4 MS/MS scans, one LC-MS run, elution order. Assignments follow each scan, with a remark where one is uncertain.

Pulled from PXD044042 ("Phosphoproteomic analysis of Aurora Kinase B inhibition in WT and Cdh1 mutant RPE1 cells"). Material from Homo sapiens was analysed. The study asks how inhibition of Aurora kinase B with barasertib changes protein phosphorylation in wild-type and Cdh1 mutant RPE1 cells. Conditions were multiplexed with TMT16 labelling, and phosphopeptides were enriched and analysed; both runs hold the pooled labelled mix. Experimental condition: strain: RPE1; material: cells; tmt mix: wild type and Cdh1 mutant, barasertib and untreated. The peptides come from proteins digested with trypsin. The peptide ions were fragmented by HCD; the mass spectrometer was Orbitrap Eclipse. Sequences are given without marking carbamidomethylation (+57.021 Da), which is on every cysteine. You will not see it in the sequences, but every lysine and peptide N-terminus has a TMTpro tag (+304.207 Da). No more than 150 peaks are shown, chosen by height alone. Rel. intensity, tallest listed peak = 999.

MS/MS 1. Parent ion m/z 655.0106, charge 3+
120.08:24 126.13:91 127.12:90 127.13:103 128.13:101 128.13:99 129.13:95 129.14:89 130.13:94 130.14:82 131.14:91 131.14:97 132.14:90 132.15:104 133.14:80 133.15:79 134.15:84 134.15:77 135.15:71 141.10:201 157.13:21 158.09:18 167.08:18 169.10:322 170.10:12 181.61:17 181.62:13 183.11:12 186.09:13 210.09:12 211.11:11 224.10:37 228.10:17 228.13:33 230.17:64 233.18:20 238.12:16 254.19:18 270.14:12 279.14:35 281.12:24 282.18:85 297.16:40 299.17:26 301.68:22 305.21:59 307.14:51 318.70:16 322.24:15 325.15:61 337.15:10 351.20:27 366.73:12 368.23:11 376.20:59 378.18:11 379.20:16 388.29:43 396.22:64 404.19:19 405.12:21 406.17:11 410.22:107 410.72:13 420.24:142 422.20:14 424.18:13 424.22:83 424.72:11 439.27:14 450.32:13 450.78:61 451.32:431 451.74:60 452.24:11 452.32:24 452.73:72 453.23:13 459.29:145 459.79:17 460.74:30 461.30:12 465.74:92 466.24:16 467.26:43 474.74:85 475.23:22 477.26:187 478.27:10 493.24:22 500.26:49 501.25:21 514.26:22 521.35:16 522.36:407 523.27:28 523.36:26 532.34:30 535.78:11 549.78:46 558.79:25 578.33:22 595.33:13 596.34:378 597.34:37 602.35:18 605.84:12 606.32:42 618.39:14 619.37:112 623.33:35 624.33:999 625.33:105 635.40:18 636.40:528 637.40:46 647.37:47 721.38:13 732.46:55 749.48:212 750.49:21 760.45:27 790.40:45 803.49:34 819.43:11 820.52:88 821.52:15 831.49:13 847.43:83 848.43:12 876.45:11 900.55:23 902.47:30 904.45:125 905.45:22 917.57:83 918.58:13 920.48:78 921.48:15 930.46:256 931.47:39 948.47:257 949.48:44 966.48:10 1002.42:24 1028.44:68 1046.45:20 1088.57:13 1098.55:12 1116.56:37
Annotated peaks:
y1+ +K: 451.32
y2+ +A: 522.36
y3+ +N: 636.40
y3++: 318.70
y4+ +L: 749.48
y5+ +A: 820.52
y6+ +P: 917.57
y6++: 459.29
b1+ +D: 420.24
b2+ +G: 477.26
b3+ +F: 624.33
b4+ +P: 721.38
b7+ +S(+79.97)GT: 1046.45
y3-H2O+: 618.39
y3-NH3+: 619.37
y4-NH3+: 732.46
y4-NH3++: 366.73
y5-NH3+: 803.49
y6-NH3+: 900.55
y6-NH3++: 450.78
b3-H2O+: 606.32
b5-H3PO4+: 790.40
b6-H3PO4+: 847.43
b7-H3PO4+: 948.47
b7-H2O+: 1028.44
b9-H3PO4+: 1116.56
a3+: 596.34
int. PA-CO: 141.10
int. NA-CO: 158.09
int. PA: 169.10
int. NA: 186.09
int. LN: 228.13
int. TPA: 270.14
int. PAL: 282.18
int. ALN: 299.17
int. PALN: 396.22
int. PALNA: 467.26
immonium F: 120.08
whole tag: 305.21
tag reporter: 126.13
tag reporter: 127.12
tag reporter: 127.13
tag reporter: 128.13
tag reporter: 128.13
tag reporter: 129.13
tag reporter: 129.14
tag reporter: 130.13
tag reporter: 130.14
tag reporter: 131.14
tag reporter: 131.14
tag reporter: 132.14
tag reporter: 132.15
tag reporter: 133.14
tag reporter: 133.15
tag reporter: 134.15
tag reporter: 134.15
tag reporter: 135.15
int. PA isotope: 170.10
y1+ isotope: 452.32
y6++ isotope: 459.79
b2+ isotope: 478.27
y2+ isotope: 523.36
a3+ isotope: 597.34
b3+ isotope: 625.33
y3+ isotope: 637.40
y4+ isotope: 750.49
y5+ isotope: 821.52
b6-H3PO4+ isotope: 848.43
y6+ isotope: 918.58
b7-H3PO4+ isotope: 949.48
Interpretation: DGFPS(+79.97)GTPALNAK
Reliability: 0.99
Chemical formula: C72[13C]14H138N17[15N]4O28P; Bonds covered: 10 of 12; From protein: Serine/threonine-protein kinase PAK 2 (PAK2, Q13177); Taxon: Homo sapiens

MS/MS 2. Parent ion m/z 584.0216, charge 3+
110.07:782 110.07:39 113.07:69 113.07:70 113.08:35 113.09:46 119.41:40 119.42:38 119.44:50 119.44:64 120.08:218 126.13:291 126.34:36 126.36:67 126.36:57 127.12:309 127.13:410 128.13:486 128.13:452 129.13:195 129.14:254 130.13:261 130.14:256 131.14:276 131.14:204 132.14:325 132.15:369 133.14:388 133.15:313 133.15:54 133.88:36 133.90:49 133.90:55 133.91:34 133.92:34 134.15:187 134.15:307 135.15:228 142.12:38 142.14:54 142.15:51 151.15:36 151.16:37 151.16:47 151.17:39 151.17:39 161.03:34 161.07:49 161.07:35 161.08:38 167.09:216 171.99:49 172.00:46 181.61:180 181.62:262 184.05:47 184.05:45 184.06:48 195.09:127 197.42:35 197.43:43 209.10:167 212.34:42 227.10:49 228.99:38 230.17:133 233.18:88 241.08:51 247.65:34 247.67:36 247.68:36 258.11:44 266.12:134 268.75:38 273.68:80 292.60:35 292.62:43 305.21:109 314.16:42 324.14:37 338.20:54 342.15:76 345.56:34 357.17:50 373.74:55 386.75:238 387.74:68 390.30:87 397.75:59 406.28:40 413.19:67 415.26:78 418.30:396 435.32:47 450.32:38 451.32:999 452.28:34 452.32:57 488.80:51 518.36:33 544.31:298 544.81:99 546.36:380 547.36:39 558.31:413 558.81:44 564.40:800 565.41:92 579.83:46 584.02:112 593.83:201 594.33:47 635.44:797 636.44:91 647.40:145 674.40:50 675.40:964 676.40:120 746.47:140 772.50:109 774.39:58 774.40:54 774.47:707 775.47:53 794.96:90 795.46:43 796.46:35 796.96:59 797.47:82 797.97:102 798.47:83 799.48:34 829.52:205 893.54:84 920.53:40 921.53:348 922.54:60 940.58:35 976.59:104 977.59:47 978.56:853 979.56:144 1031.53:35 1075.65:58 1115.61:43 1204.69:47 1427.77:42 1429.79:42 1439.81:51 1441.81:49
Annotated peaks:
y1+ +K: 451.32
y2+ +I: 564.40
y3+ +A: 635.44
y4+ +H: 772.50
y4++: 386.75
y5+ +G: 829.52
y5++: 415.26
y6+ +F: 976.59
y6++: 488.80
y7+ +V: 1075.65
y8+ +E: 1204.69
b1+ +L: 418.30
b2+ +Q: 546.36
b3+ +E: 675.40
b4+ +V: 774.47
b5+ +F: 921.53
b6+ +G: 978.56
b7+ +H: 1115.61
b7++: 558.31
b8++ +A: 593.83
a1+: 390.30
a2+: 518.36
a3+: 647.40
a4+: 746.47
a5+: 893.54
parent+++: 584.02
int. GH-CO: 167.09
int. GH: 195.09
int. HA: 209.10
int. QE: 258.11
int. GHA: 266.12
int. FGH: 342.15
int. QEV: 357.17
int. FGHA: 413.19
immonium H: 110.07
immonium F: 120.08
whole tag: 305.21
tag reporter: 126.13
tag reporter: 127.12
tag reporter: 127.13
tag reporter: 128.13
tag reporter: 128.13
tag reporter: 129.13
tag reporter: 129.14
tag reporter: 130.13
tag reporter: 130.14
tag reporter: 131.14
tag reporter: 131.14
tag reporter: 132.14
tag reporter: 132.15
tag reporter: 133.14
tag reporter: 133.15
tag reporter: 133.15
tag reporter: 134.15
tag reporter: 134.15
tag reporter: 135.15
y1+ isotope: 452.32
b2+ isotope: 547.36
b7++ isotope: 558.81
y2+ isotope: 565.41
b8++ isotope: 594.33
y3+ isotope: 636.44
b3+ isotope: 676.40
b4+ isotope: 775.47
b5+ isotope: 922.54
y6+ isotope: 977.59
b6+ isotope: 979.56
Interpretation: LQEVFGHAIK
Reliability: 0.99
Chemical formula: C69[13C]14H134N16[15N]4O20; Bonds covered: 9 of 9; From protein: Arginine--tRNA ligase, cytoplasmic (RARS1, P54136); Taxon: Homo sapiens

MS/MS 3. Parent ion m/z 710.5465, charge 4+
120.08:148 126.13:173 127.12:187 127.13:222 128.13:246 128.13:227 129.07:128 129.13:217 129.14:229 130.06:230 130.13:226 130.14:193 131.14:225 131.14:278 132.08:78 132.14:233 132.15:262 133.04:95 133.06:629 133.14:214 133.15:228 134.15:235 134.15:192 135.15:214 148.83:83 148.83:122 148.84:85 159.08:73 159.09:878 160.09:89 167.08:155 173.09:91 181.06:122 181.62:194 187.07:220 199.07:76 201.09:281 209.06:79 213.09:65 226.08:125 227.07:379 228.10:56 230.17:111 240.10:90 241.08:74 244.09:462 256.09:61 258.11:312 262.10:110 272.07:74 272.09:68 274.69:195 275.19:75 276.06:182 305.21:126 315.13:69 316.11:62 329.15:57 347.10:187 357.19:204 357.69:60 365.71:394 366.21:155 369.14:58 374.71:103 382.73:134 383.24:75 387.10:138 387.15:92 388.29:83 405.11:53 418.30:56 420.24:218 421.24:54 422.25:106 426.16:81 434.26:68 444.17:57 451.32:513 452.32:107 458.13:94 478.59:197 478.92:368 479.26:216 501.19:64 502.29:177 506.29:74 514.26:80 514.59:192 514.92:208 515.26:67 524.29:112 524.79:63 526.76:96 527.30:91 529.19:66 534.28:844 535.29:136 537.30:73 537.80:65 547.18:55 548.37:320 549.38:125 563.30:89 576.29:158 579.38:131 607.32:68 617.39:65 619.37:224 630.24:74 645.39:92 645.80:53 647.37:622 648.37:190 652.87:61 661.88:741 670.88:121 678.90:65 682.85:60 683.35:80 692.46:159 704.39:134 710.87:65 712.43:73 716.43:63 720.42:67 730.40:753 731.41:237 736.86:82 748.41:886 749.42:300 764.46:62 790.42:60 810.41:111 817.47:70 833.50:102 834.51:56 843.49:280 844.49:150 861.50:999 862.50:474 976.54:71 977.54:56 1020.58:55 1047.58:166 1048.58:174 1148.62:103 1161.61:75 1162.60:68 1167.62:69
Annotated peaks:
y2+ +EN: 262.10
b1+ +D: 420.24
b2+ +N: 534.28
b3+ +L: 647.37
b4+ +T: 748.41
b5+ +L: 861.50
b6+ +W: 1047.58
b7+ +T: 1148.62
y2-H2O+: 244.09
y3-H2O+: 315.13
y3-NH3+: 316.11
y5-H2O+: 501.19
b4-H2O+: 730.40
b5-H2O+: 843.49
a2+: 506.29
a3+: 619.37
a4+: 720.42
a5+: 833.50
int. AGE-H2O: 240.10
int. AGE: 258.11
int. AAEG: 329.15
int. CDA: 347.10
int. ECD-H2O: 387.10
int. AGEE: 387.15
int. ECD: 405.11
immonium C(cam): 133.04
immonium W: 159.09
whole tag: 305.21
tag reporter: 126.13
tag reporter: 127.12
tag reporter: 127.13
tag reporter: 128.13
tag reporter: 128.13
tag reporter: 129.13
tag reporter: 129.14
tag reporter: 130.13
tag reporter: 130.14
tag reporter: 131.14
tag reporter: 131.14
tag reporter: 132.14
tag reporter: 132.15
tag reporter: 133.14
tag reporter: 133.15
tag reporter: 134.15
tag reporter: 134.15
tag reporter: 135.15
immonium W isotope: 160.09
b1+ isotope: 421.24
b2+ isotope: 535.29
b3+ isotope: 648.37
b4-H2O+ isotope: 731.41
b4+ isotope: 749.42
a5+ isotope: 834.51
b5-H2O+ isotope: 844.49
b5+ isotope: 862.50
b6+ isotope: 1048.58
Interpretation: DNLTLWTS(+79.97)DSAGEECDAAEGAEN
Reliability: 0.45
Lower-ranked matches: DNLTLWTSDS(+79.97)AGEECDAAEGAEN (prob. 0.35)
The site of the modification is ambiguous.
From protein: 14-3-3 protein theta (YWHAQ, P27348); Taxon: Homo sapiens

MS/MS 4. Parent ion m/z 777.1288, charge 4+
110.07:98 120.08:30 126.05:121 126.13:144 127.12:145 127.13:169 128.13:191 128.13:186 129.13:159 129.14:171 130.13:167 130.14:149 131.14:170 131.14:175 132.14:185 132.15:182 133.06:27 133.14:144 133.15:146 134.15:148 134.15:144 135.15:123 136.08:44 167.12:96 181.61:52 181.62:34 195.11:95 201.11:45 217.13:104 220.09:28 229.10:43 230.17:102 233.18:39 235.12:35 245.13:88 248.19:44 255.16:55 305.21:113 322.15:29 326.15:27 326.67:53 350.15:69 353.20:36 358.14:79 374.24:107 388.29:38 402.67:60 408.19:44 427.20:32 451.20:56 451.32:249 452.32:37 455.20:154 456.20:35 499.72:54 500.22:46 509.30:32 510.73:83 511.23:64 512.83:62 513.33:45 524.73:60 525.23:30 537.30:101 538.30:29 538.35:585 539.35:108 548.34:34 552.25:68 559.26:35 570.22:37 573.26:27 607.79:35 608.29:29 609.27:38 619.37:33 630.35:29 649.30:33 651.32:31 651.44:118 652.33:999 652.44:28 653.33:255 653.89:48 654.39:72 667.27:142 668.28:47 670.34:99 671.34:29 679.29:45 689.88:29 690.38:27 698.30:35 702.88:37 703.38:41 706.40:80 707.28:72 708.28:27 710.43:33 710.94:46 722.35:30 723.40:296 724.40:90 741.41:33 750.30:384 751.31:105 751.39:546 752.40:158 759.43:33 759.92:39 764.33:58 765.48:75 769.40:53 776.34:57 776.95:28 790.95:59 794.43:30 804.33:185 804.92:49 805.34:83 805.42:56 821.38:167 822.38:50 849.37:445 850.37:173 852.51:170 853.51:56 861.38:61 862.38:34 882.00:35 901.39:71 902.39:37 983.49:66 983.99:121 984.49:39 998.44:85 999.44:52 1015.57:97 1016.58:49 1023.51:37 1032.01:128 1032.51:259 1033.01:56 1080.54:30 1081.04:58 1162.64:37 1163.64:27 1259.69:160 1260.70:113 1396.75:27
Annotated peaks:
y1+ +K: 451.32
y2+ +S: 538.35
y3+ +I: 651.44
y4+ +N: 765.48
y5+ +S: 852.51
y6+ +Y: 1015.57
y7+ +F: 1162.64
y8+ +P: 1259.69
y8++: 630.35
y9+ +H: 1396.75
y11++ +PD: 804.92
y14++ +PME: 983.49
y15++ +P: 1032.01
y16++ +P: 1080.54
b3+ +S(+79.97)YD: 750.30
b4+ +V: 849.37
y4-H2O++: 374.24
y9-H2O++: 689.88
y15-NH3++: 1023.51
b2-H3PO4+: 537.30
b3-H3PO4+: 652.33
b4-H3PO4+: 751.39
a4+: 821.38
int. PP-CO: 167.12
int. PP: 195.11
int. PM-CO: 201.11
int. PF-CO: 217.13
int. PM: 229.10
int. HP: 235.12
int. PF: 245.13
int. PPM: 326.15
int. PDH: 350.15
int. PME: 358.14
int. PFY: 408.19
int. PPME: 455.20
int. PPPME: 552.25
int. PMEPD: 570.22
int. PFYSN: 609.27
int. PPPPME: 649.30
int. PPMEPD: 667.27
int. PMEPDH: 707.28
int. PFYSNI: 722.35
immonium H: 110.07
immonium F: 120.08
immonium Y: 136.08
whole tag: 305.21
tag reporter: 126.13
tag reporter: 127.12
tag reporter: 127.13
tag reporter: 128.13
tag reporter: 128.13
tag reporter: 129.13
tag reporter: 129.14
tag reporter: 130.13
tag reporter: 130.14
tag reporter: 131.14
tag reporter: 131.14
tag reporter: 132.14
tag reporter: 132.15
tag reporter: 133.14
tag reporter: 133.15
tag reporter: 134.15
tag reporter: 134.15
tag reporter: 135.15
y1+ isotope: 452.32
int. PPME isotope: 456.20
b2-H3PO4+ isotope: 538.30
y2+ isotope: 539.35
y3+ isotope: 652.44
b3-H3PO4+ isotope: 653.33
int. PPMEPD isotope: 668.28
y9-H2O++ isotope: 690.38
int. PMEPDH isotope: 708.28
b3+ isotope: 751.31
b4-H3PO4+ isotope: 752.40
y11++ isotope: 805.42
a4+ isotope: 822.38
b4+ isotope: 850.37
y5+ isotope: 853.51
y14++ isotope: 983.99
y14++ 2nd isotope: 984.49
y6+ isotope: 1016.58
y15++ isotope: 1032.51
y15++ 2nd isotope: 1033.01
y16++ isotope: 1081.04
y7+ isotope: 1163.64
y8+ isotope: 1260.70
Interpretation: S(+79.97)YDVPPPPMEPDHPFYSNISK
Reliability: 0.99
Chemical formula: C127[13C]14H208N27[15N]4O43PS; Bonds covered: 15 of 20